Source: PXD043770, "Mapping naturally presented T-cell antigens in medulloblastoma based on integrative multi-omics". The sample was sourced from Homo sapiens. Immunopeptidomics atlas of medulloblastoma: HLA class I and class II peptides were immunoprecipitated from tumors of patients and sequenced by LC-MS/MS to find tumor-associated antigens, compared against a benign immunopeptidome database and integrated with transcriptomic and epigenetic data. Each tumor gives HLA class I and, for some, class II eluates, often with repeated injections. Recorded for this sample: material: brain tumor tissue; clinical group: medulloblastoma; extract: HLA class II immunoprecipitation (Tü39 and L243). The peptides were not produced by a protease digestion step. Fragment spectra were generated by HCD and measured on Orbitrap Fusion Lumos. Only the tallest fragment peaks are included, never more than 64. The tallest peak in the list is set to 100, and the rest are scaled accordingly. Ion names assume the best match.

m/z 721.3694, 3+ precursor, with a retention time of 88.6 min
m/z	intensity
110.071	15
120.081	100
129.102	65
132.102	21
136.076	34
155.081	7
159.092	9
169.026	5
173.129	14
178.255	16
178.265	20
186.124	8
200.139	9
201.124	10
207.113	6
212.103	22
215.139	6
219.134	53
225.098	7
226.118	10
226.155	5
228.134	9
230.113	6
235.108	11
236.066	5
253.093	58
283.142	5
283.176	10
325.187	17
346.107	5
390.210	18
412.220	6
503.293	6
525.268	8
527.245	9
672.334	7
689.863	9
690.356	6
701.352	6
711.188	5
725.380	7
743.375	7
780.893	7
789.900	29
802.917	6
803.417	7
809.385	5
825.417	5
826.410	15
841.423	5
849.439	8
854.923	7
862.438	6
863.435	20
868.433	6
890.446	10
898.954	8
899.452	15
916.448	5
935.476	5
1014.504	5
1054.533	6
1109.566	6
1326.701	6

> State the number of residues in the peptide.
19 amino acid residues.

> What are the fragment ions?
132.102 y1, 219.134 y2, 253.093 b2, 1054.533 b9, 689.863 b12(2+), 725.380 b13(2+), 789.900 b14(2+), 863.435 b15(2+), 898.954 b16(2+), 201.124 y2-H2O, 935.476 b8-H2O, 780.893 b14-H2O(2+), 854.923 b15-NH3(2+), 890.446 b16-NH3(2+), 225.098 a2, 200.139 int(NL-CO), 207.113 int(FS-CO), 212.103 int(PN), 215.139 int(IT), 228.134 int(NL), 235.108 int(FS), 325.187 int(PNL), 525.268 int(PNLAE), 672.334 int(PNLAEF), 110.071 immonium H, 120.081 immonium F, 899.452 b16(2+) isotope

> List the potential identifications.
DHPTFNKITPNLAEFAFSL (very strong)

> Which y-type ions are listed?
y1 and y2.